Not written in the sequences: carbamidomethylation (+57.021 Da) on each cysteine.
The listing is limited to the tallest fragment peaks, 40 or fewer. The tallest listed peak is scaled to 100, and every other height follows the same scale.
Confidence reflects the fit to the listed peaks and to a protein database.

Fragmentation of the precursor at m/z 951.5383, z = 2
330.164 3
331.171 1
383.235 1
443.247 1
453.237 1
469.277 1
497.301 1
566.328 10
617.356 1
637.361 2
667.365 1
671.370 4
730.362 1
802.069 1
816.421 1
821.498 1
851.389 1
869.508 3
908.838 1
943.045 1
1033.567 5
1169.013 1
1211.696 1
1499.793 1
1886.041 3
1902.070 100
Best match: ISELLNAKPDIAAPPQPK
Match confidence: probable
Modifications: none
Formula: C86H144N22O26
Calculated monoisotopic mass: 1901.0622 Da
Matched intensity: 84%
Bonds covered: 7 of 17
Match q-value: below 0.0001
From protein: Multidrug/protein/lipid ABC transporter family, ATP-binding and permease protein (CCNA_03383, A0A0H3CD50)
Location: 347-364
Organism: Caulobacter vibrioides
Residues the ladder does not order: I1-E3, L5-K8, P9-D10, I11-A12, P15-K18
Matched peaks:
| m/z | ion |
|---|---|
| 330.164 | b3 |
| 443.247 | b4 |
| 469.277 | y4 |
| 566.328 | y5 |
| 637.361 | y6 |
| 821.498 | y8 |
| 869.508 | b8 |
| 1033.567 | y10 |
| 1902.070 | precursor |

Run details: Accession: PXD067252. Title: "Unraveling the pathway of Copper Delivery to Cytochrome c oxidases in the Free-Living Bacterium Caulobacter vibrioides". The sample is from Caulobacter vibrioides NA1000. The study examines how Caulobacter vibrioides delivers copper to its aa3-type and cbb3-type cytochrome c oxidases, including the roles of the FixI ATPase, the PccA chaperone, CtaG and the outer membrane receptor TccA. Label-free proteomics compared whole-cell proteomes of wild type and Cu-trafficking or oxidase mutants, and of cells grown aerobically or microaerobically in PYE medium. Protease for the digest: trypsin. Instrument: timsTOF Pro.